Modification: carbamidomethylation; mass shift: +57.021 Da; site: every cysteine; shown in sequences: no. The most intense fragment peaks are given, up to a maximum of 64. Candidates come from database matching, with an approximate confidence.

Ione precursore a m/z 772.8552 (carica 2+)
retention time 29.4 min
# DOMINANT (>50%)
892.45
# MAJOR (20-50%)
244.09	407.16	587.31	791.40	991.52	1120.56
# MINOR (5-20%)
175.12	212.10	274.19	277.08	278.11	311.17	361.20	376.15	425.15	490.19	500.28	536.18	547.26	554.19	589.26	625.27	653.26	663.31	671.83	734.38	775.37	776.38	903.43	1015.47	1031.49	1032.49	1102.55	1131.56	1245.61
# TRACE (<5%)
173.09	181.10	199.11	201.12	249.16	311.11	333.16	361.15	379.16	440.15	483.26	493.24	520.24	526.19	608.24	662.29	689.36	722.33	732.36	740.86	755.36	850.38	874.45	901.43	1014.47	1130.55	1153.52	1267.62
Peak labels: 175.12 is y1 +R, 274.19 is y2 +V, 500.28 is y4 +PE, 587.31 is y5 +S, 734.38 is y6 +F, 791.40 is y7 +G, 892.45 is y8 +T, 991.52 is y9 +V, 1120.56 is y10 +E, 278.11 is b3 +GGY, 425.15 is b4 +M[+15.9949], 554.19 is b5 +E, 653.26 is b6 +V, 483.26 is y4-17, 874.45 is y8-18, 1102.55 is y10-18, 361.15 is b4-64, 490.19 is b5-64, 536.18 is b5-18, 526.19 is a5, 625.27 is a6, 201.12 is internal VT, 277.08 is internal M[+15.9949]E, 311.11 is internal YM[+15.9949], 376.15 is internal M[+15.9949]EV, 440.15 is internal YM[+15.9949]E
Sequences that fit: {"GGYM[+15.9949]EVTGFSPEVR": 0.99}
Molecular formula: C67H101N17O23S; Calculated monoisotopic mass: 1543.6977 Da; Explained intensity: 59%; Bond coverage: 10 of 13; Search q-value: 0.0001; Observed mass: 1543.696 Da; Order taken from the database: G1-Y3, P11-E12

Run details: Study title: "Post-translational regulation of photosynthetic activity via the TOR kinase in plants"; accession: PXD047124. The material is from Nicotiana benthamiana. Experimental condition: material: leaf; treatment: biotin labelling; time: 2 h; extract: streptavidin enrichment of biotinylated proteins. For digestion, trypsin was used. Mass spectrometer Q Exactive, fragmentation HCD.